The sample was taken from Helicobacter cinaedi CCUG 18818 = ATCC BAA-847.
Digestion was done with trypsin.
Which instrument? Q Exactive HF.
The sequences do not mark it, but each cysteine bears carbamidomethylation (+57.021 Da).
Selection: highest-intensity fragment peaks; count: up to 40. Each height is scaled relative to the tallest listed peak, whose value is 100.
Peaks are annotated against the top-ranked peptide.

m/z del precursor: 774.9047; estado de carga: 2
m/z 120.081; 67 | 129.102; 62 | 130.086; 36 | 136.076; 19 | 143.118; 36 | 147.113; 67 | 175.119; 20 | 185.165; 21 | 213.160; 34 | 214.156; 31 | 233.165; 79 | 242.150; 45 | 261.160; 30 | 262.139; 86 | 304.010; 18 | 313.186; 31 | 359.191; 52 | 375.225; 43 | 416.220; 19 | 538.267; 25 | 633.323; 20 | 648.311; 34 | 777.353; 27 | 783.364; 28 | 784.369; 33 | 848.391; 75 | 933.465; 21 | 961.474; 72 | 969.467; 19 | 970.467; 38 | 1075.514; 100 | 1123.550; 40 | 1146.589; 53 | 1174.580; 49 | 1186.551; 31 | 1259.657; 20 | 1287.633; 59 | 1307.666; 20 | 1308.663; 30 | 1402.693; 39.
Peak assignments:
147.113: y1
262.139: y2
375.225: y3
648.311: b5
777.353: b6
848.391: b7
961.474: b8
1075.514: b9
538.267: b9++
1174.580: b10
1402.693: b12
129.102: y1-H2O
130.086: y1-NH3
1146.589: a10
185.165: int(VL-CO)
213.160: int(VL)
120.081: immonium F
Candidate: TQRFDEAINVLDK (confidence 99%)
Modifications: none
Formula: C67H109N19O23
Calculated mass: 1547.7944 Da
Error: +0.3 ppm
Intensity explained: 55%
Cleavages seen: 8 of 12
Order not shown by the fragments: T1-D5